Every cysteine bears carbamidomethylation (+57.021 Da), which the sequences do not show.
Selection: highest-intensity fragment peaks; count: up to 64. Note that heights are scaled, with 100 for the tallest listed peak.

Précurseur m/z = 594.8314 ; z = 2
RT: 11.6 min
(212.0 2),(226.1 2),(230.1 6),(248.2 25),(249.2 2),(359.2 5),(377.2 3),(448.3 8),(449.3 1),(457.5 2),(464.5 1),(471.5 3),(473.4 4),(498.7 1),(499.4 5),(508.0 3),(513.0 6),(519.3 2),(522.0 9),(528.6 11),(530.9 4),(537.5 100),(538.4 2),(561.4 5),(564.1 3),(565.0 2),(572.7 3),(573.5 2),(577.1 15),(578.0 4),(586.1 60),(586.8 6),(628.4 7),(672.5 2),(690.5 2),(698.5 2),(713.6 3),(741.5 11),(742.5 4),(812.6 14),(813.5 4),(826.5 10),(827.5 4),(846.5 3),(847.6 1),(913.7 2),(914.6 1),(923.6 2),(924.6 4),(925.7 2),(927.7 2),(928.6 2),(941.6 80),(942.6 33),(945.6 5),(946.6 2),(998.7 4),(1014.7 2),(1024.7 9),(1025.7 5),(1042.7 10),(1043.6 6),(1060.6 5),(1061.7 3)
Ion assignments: 248.2 [y2] | 359.2 [y3-18] | 377.2 [y3] | 448.3 [y4] | 449.3 [y4 isotope] | 473.4 [y8^2+] | 499.4 [b4] | 522.0 [b9^2+] | 528.6 [y9-18^2+] | 537.5 [y9^2+] | 561.4 [y5] | 586.1 [parent-18^2+] | 628.4 [b5] | 690.5 [y6] | 713.6 [a6] | 741.5 [b6] | 742.5 [b6 isotope] | 812.6 [b7] | 813.5 [b7 isotope] | 846.5 [y7] | 847.6 [y7 isotope] | 923.6 [b8-18] | 924.6 [b8-17] | 925.7 [b8-17 isotope] | 927.7 [y8-18] | 941.6 [b8] | 942.6 [b8 isotope] | 945.6 [y8] | 946.6 [y8 isotope] | 1024.7 [b9-18] | 1042.7 [b9] | 1043.6 [b9 isotope]
Proposed sequence: DKVREIAETK - almost certain
Intensity explained: 80%
Backbone bonds with an ion: 9 of 9
Protein match: Large ribosomal subunit protein uL11 (rplK, Q06796)
Residues: 103-112

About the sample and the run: Sample: Bacillus subtilis subsp. subtilis str. 168. Conditions of this sample: strain: 168 trp+; material: cells (intracellular proteins); extract: Arg-C digest; method: LTQ Orbitrap Elite, CID. The method of fragmentation was CID. The fragment scans are low resolution (about ±0.5 m/z).